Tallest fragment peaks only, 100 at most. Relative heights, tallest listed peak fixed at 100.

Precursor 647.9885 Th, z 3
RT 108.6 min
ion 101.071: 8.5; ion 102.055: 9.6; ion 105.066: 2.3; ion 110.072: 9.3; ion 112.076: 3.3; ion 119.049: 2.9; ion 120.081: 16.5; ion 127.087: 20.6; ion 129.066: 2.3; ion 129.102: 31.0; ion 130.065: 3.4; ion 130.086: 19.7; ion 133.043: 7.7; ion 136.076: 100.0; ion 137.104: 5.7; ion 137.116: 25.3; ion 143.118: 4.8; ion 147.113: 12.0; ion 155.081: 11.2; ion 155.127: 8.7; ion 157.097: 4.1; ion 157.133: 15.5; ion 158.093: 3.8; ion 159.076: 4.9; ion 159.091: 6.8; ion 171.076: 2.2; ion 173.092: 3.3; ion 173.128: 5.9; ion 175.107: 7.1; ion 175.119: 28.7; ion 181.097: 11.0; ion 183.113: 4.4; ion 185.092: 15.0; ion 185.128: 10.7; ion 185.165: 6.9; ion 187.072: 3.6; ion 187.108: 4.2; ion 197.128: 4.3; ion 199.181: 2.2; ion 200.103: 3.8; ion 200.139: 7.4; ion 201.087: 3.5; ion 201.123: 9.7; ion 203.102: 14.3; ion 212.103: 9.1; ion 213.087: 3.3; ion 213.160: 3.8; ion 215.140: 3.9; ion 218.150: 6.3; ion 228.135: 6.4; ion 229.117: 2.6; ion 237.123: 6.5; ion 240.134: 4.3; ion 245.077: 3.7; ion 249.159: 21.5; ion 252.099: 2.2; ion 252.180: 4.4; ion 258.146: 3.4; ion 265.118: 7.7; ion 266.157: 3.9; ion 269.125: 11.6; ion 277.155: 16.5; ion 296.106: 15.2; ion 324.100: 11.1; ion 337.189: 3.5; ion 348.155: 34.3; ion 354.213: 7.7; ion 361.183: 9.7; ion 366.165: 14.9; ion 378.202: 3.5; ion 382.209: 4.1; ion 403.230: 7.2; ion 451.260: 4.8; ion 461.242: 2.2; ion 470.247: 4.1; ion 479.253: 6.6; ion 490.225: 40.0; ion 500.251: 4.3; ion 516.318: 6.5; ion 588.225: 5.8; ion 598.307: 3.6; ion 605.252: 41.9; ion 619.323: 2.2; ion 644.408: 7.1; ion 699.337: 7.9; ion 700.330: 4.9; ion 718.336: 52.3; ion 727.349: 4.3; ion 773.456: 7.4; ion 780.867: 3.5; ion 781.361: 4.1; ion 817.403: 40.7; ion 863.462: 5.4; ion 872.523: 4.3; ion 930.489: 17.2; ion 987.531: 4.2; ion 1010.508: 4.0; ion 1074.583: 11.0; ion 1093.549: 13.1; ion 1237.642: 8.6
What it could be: {"GPNLYC[Carbamidomethyl]YSDVEKLNAAK": "99%"}
Chemical formula: C85H132N22O28S; Precursor mass error: +6.9 ppm; Matched intensity: 31%; Cleavages seen: 13 of 16; Residues whose order the peaks leave open: G1-P2, S8-D9, N14-A15
Marked peaks: immonium Y = 136.076, y1-H2O = 129.102, a2 = 127.087, y1-NH3 = 130.086, y1 = 147.113, b3 = 269.125, b2 = 155.081, y10 = 1074.583, y2-NH3 = 201.123, immonium E = 102.055, y11 = 1237.642, y12(2+) = 699.337, a4 = 354.213, immonium C(cam) = 133.043, y2-H2O = 200.139, y7 = 773.456, y4 = 403.230, y6 = 644.408, y5 = 516.318, y2 = 218.150, y8 = 872.523, b4 = 382.209, y13(2+) = 780.867, b3-NH3 = 252.099, y11(2+) = 619.323

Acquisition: The sample is from Homo sapiens. The sample: material: breast tumour tissue (FFPE) spiked with super-SILAC mix. Precursors were fragmented using HCD.